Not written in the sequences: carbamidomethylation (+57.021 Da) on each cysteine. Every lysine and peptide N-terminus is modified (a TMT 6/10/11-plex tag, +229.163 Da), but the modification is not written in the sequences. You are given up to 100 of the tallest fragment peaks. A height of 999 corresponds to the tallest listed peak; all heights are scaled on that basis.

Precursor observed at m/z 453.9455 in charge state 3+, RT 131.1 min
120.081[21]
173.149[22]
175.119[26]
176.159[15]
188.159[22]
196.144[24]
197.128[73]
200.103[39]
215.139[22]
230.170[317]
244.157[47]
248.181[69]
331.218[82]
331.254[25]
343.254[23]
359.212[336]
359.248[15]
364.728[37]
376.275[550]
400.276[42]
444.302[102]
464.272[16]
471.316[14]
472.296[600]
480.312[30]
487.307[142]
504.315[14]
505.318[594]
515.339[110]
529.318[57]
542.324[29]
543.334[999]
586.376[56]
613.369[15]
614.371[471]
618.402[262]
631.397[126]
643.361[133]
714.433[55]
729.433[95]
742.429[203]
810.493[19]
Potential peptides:
1. ELAAQLEK - 99%
Chemical formula: C55[13C]8H108N12[15N]2O18 | Theoretical neutral mass: 1358.8175 Da | Error: -2.1 ppm | Share of listed intensity explained: 86% | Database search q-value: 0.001 | From protein: Guanylate-binding protein 1 (GBP1, P32455) | Order not shown by the fragments: none
Ions assigned: 200.103 int(AQ), 230.170 whole tag, 244.157 y(2)-H2O++, 331.218 a(1), 359.212 b(1), 359.248 y(1)-NH3, 364.728 y(4)-H2O++, 376.275 y(1), 444.302 a(2), 472.296 b(2), 487.307 y(2)-H2O, 505.318 y(2), 515.339 a(3), 543.334 b(3), 586.376 a(4), 614.371 b(4), 618.402 y(3), 714.433 a(5), 729.433 y(4)-NH3, 742.429 b(5)

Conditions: Sample species: Homo sapiens. The sample: material: lung tissue; clinical group: never-smoker lung adenocarcinoma without EGFR or ALK alteration; extract: tryptic peptides, high-pH reversed-phase fraction, global proteome; fraction: 15. Protein digestion was performed with trypsin. Instrument: Q Exactive; fragmentation: HCD.